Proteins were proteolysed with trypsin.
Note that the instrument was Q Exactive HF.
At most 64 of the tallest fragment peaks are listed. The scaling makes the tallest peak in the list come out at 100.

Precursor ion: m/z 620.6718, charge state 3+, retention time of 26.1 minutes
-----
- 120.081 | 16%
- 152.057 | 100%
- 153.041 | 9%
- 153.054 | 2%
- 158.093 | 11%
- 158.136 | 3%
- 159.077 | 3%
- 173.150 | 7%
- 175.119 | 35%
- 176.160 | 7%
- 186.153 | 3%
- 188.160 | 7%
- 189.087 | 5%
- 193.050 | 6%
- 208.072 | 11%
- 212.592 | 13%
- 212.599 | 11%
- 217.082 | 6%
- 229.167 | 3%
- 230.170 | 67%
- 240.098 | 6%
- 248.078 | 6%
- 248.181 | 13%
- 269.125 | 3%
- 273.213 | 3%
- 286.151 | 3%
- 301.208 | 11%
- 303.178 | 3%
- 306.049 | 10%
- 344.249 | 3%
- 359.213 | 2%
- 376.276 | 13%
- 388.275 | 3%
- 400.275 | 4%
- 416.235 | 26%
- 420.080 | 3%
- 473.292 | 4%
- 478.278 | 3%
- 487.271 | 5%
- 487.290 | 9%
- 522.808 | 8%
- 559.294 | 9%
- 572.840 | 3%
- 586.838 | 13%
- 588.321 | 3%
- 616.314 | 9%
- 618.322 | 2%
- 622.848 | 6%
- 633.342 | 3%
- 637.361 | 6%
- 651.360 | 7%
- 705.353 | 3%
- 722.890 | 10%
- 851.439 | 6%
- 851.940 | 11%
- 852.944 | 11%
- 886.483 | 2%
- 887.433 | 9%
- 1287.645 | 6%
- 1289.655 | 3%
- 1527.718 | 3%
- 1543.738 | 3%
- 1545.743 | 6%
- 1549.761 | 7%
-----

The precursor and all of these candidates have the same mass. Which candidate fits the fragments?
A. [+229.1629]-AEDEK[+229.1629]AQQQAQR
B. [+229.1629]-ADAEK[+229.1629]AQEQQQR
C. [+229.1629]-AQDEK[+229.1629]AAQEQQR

B, i.e. [+229.1629]-ADAEK[+229.1629]AQEQQQR.

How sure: confident
Fragment annotation: y1-NH3 at 158.093 | y1 at 175.119 | tag ion at 230.170 | a1 at 273.213 | y2-NH3 at 286.151 | b1 at 301.208 | y2 at 303.178 | b2 at 416.235 | b3 at 487.271 | b5++ at 487.290 | b6++ at 522.808 | y4 at 559.294 | b7++ at 586.838 | a4 at 588.321 | b4 at 616.314 | y8++ at 622.848 | b8++ at 651.360 | y10++ at 722.890 | y7 at 887.433